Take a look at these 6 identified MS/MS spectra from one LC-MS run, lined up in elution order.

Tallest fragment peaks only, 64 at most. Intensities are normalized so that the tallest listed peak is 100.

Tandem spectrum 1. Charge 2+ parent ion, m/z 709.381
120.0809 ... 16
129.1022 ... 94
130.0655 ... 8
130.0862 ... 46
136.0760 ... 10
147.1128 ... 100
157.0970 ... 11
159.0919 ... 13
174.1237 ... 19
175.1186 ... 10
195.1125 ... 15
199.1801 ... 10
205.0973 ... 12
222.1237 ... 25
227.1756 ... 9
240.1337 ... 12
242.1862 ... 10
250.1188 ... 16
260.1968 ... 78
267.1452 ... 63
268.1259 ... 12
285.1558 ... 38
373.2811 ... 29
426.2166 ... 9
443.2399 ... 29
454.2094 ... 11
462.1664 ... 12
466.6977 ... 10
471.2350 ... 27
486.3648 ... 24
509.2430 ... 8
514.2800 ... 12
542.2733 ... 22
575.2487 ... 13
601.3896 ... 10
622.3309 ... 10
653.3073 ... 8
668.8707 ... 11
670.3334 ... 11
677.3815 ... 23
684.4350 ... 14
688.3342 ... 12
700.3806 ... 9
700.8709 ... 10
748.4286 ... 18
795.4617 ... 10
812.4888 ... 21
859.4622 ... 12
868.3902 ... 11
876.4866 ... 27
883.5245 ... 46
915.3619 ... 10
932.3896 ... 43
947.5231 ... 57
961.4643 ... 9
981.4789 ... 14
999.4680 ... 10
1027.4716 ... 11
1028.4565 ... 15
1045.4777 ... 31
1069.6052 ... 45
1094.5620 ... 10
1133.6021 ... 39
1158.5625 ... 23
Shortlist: {"(fo)-KQWAQM(ox)DIIIK": "90%"}
Peak identities:
| m/z | ion |
|---|---|
| 129.1022 | a1 |
| 130.0862 | y1-NH3 |
| 147.1128 | y1 |
| 157.0970 | b1 |
| 159.0919 | immonium W |
| 199.1801 | internal-II-CO |
| 227.1756 | internal-II |
| 242.1862 | y2-H2O |
| 260.1968 | y2 |
| 267.1452 | b2-H2O |
| 268.1259 | b2-NH3 |
| 285.1558 | b2 |
| 373.2811 | y3 |
| 443.2399 | a3 |
| 454.2094 | b3-NH3 |
| 462.1664 | internal-AQM(ox)D |
| 466.6977 | b7++ |
| 471.2350 | b3 |
| 486.3648 | y4 |
| 514.2800 | a4 |
| 542.2733 | b4 |
| 601.3896 | y5 |
| 622.3309 | y10-H2O++ |
| 653.3073 | b5-NH3 |
| 670.3334 | b5 |
| 677.3815 | parent-CH4SO++ |
| 700.3806 | parent-H2O++ |
| 700.8709 | parent-NH3++ |
| 748.4286 | y6 |
| 812.4888 | y7-CH4SO |
| 859.4622 | y7-NH3 |
| 868.3902 | b7-CH4SO |
| 876.4866 | y7 |
| 883.5245 | y8-CH4SO |
| 915.3619 | b7-NH3 |
| 932.3896 | b7 |
| 947.5231 | y8 |
| 981.4789 | b8-CH4SO |
| 1027.4716 | b8-H2O |
| 1028.4565 | b8-NH3 |
| 1045.4777 | b8 |
| 1069.6052 | y9-CH4SO |
| 1094.5620 | b9-CH4SO |
| 1133.6021 | y9 |
| 1158.5625 | b9 |

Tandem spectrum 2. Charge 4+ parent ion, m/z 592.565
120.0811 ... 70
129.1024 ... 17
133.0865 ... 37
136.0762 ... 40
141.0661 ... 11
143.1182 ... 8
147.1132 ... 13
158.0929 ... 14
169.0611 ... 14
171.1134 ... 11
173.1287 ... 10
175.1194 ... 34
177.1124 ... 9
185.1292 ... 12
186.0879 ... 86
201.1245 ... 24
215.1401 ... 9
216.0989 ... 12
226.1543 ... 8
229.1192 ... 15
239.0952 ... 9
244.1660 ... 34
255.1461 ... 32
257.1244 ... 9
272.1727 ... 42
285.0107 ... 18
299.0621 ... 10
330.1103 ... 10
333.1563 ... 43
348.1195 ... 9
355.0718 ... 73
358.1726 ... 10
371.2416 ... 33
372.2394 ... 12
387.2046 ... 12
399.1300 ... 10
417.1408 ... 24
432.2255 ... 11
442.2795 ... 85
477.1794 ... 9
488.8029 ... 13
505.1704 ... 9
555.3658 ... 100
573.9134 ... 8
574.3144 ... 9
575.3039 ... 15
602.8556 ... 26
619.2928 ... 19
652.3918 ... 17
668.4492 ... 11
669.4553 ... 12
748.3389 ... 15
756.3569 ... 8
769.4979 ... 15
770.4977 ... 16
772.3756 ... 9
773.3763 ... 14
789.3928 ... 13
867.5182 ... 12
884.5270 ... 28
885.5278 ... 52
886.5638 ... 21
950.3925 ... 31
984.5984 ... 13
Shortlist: {"M(ox)RSLDESDLVDIAGHILLQPK as its M+1 isotope": "90%"}
Peak identities:
| m/z | ion |
|---|---|
| 129.1024 | y1-H2O |
| 147.1132 | y1 |
| 226.1543 | y2-H2O |
| 244.1660 | y2 |
| 488.8029 | y9++ |
| 602.8556 | y11++ |
| 619.2928 | b5 |
| 652.3918 | y12++ |
| 748.3389 | b6 |
| 950.3925 | b8 |

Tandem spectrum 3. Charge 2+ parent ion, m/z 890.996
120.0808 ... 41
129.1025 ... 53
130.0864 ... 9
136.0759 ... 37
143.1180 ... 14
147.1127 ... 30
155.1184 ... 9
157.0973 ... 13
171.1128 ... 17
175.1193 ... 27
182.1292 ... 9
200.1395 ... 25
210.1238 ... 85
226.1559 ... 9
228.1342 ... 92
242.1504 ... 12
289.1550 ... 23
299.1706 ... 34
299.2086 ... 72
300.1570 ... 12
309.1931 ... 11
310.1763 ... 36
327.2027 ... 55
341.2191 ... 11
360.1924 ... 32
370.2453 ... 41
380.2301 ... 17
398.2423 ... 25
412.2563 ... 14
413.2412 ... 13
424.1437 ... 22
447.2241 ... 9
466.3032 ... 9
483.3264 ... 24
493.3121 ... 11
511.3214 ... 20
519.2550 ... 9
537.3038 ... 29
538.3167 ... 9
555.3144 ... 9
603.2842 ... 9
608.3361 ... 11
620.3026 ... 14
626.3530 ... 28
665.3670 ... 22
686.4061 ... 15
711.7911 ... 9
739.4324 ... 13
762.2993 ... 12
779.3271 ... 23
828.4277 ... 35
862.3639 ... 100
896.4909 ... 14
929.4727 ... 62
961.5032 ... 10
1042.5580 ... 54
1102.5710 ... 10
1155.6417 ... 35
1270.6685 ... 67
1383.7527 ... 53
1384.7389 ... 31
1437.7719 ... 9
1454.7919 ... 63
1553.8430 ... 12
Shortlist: {"(fo)-KAVALDLLTYQNLYK": "90%"}
Peak identities:
| m/z | ion |
|---|---|
| 129.1025 | a1 |
| 130.0864 | y1-NH3 |
| 136.0759 | immonium Y |
| 143.1180 | internal-AV-CO |
| 147.1127 | y1 |
| 157.0973 | b1 |
| 171.1128 | internal-AV |
| 200.1395 | a2 |
| 210.1238 | b2-H2O |
| 228.1342 | b2 |
| 242.1504 | internal-AVA |
| 299.2086 | a3 |
| 300.1570 | internal-ALD |
| 309.1931 | b3-H2O |
| 310.1763 | y2 |
| 327.2027 | b3 |
| 370.2453 | a4 |
| 380.2301 | b4-H2O |
| 398.2423 | b4 |
| 413.2412 | internal-ALDL |
| 483.3264 | a5 |
| 493.3121 | b5-H2O |
| 511.3214 | b5 |
| 519.2550 | internal-YQNL |
| 537.3038 | y4 |
| 608.3361 | b6-H2O |
| 626.3530 | b6 |
| 665.3670 | y5 |
| 739.4324 | b7 |
| 828.4277 | y6 |
| 929.4727 | y7 |
| 1042.5580 | y8 |
| 1155.6417 | y9 |
| 1270.6685 | y10 |
| 1383.7527 | y11 |
| 1437.7719 | y12-NH3 |
| 1454.7919 | y12 |

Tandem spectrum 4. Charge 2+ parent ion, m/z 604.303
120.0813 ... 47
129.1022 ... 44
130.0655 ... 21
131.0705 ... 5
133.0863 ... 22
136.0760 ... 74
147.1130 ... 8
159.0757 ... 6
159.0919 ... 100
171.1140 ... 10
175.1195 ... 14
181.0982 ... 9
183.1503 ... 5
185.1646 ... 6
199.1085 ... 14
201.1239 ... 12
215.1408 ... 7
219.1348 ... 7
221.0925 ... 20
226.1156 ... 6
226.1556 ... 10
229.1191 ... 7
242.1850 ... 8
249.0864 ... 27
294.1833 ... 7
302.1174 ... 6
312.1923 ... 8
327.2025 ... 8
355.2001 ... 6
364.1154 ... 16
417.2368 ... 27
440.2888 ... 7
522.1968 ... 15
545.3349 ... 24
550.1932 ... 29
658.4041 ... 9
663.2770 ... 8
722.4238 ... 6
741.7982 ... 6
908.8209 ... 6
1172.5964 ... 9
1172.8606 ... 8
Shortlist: {"(fo)-GYDWLKPTIS": "85%"}
Peak identities:
| m/z | ion |
|---|---|
| 136.0760 | immonium Y |
| 159.0919 | immonium W |
| 171.1140 | internal-PT-CO |
| 181.0982 | internal-PT-H2O |
| 199.1085 | internal-PT |
| 201.1239 | y2-H2O |
| 215.1408 | internal-TI |
| 219.1348 | y2 |
| 221.0925 | a2 |
| 226.1556 | internal-KP |
| 242.1850 | internal-LK |
| 249.0864 | b2 |
| 294.1833 | internal-PTI-H2O |
| 312.1923 | internal-PTI |
| 327.2025 | internal-KPT |
| 364.1154 | b3 |
| 417.2368 | y4 |
| 440.2888 | internal-LKPT |
| 522.1968 | a4 |
| 545.3349 | y5 |
| 550.1932 | b4 |
| 658.4041 | y6 |
| 663.2770 | b5 |

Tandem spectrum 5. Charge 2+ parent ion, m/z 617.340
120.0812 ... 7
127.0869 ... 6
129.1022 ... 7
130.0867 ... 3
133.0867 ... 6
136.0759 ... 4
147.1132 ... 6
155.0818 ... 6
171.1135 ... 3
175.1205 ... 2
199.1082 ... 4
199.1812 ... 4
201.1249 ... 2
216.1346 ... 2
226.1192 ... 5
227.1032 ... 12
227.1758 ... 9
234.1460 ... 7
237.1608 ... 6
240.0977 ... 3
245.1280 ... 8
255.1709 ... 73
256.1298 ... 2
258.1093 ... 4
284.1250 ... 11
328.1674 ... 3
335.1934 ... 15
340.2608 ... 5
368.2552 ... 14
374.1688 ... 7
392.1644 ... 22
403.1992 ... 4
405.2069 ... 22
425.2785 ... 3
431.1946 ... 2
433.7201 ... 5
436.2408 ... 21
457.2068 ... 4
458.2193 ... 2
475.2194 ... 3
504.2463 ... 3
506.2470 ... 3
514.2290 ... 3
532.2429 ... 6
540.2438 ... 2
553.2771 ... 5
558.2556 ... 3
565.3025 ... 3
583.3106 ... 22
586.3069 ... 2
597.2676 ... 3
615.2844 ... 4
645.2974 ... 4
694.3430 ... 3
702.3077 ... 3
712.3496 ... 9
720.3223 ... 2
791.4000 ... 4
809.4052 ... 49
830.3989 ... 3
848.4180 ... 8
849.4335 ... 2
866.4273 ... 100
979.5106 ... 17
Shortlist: {"(fo)-ILLGPEFTTSK": "85%"}
Peak identities:
| m/z | ion |
|---|---|
| 120.0812 | immonium F |
| 127.0869 | internal-GP-CO |
| 129.1022 | y1-H2O |
| 130.0867 | y1-NH3 |
| 147.1132 | y1 |
| 155.0818 | internal-GP |
| 171.1135 | internal-LG |
| 199.1082 | internal-PE-CO |
| 216.1346 | y2-H2O |
| 227.1032 | internal-PE |
| 227.1758 | a2 |
| 234.1460 | y2 |
| 237.1608 | b2-H2O |
| 255.1709 | b2 |
| 284.1250 | internal-GPE |
| 335.1934 | y3 |
| 340.2608 | a3 |
| 368.2552 | b3 |
| 374.1688 | internal-PEF |
| 405.2069 | y7++ |
| 425.2785 | b4 |
| 431.1946 | internal-GPEF |
| 433.7201 | y8++ |
| 436.2408 | y4 |
| 475.2194 | internal-PEFT |
| 565.3025 | y5-H2O |
| 583.3106 | y5 |
| 694.3430 | y6-H2O |
| 712.3496 | y6 |
| 791.4000 | y7-H2O |
| 809.4052 | y7 |
| 848.4180 | y8-H2O |
| 866.4273 | y8 |
| 979.5106 | y9 |

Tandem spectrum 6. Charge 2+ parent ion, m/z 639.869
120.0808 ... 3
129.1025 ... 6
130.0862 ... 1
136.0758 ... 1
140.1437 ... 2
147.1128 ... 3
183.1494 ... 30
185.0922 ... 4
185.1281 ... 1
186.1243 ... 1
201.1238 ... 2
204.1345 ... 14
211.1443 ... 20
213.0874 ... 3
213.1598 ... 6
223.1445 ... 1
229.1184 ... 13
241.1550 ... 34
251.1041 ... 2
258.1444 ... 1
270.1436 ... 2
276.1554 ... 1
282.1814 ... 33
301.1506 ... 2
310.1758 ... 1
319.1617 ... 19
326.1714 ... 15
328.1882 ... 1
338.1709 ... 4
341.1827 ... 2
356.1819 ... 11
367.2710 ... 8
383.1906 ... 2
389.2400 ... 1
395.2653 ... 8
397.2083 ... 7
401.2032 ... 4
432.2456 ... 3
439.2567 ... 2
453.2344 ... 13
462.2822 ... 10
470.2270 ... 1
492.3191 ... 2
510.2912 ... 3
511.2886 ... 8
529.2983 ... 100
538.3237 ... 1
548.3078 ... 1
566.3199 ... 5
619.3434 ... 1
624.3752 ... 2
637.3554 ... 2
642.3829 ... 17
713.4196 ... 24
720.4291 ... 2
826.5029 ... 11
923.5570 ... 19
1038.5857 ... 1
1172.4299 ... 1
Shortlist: {"(fo)-VLDPLAIPIDGK": "85%"}
Peak identities:
| m/z | ion |
|---|---|
| 129.1025 | y1-H2O |
| 130.0862 | y1-NH3 |
| 147.1128 | y1 |
| 183.1494 | internal-PL-CO |
| 185.0922 | internal-DP-CO |
| 185.1281 | internal-LA |
| 186.1243 | y2-H2O |
| 201.1238 | internal-LD-CO |
| 204.1345 | y2 |
| 211.1443 | internal-PL |
| 213.0874 | internal-DP |
| 213.1598 | a2 |
| 223.1445 | b2-H2O |
| 229.1184 | internal-LD |
| 241.1550 | b2 |
| 282.1814 | internal-PLA |
| 301.1506 | y3-H2O |
| 319.1617 | y3 |
| 326.1714 | internal-LDP |
| 328.1882 | a3 |
| 338.1709 | b3-H2O |
| 356.1819 | b3 |
| 383.1906 | internal-PIDG |
| 395.2653 | internal-PLAI |
| 397.2083 | internal-DPLA |
| 432.2456 | y4 |
| 439.2567 | internal-LDPL |
| 453.2344 | b4 |
| 462.2822 | y9++ |
| 492.3191 | internal-PLAIP |
| 511.2886 | y5-H2O |
| 529.2983 | y5 |
| 538.3237 | a5 |
| 548.3078 | b5-H2O |
| 566.3199 | b5 |
| 619.3434 | b6-H2O |
| 624.3752 | y6-H2O |
| 637.3554 | b6 |
| 642.3829 | y6 |
| 713.4196 | y7 |
| 826.5029 | y8 |
| 923.5570 | y9 |
| 1038.5857 | y10 |

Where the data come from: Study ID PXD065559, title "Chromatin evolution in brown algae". Sample details: organism: Undaria pinnatifida; medium: Provasoli enriched seawater; extract: acid-extracted histones, in-gel trypsin digest; method: Orbitrap Astral, data-dependent acquisition. Digested with trypsin. How were the ions fragmented? By HCD.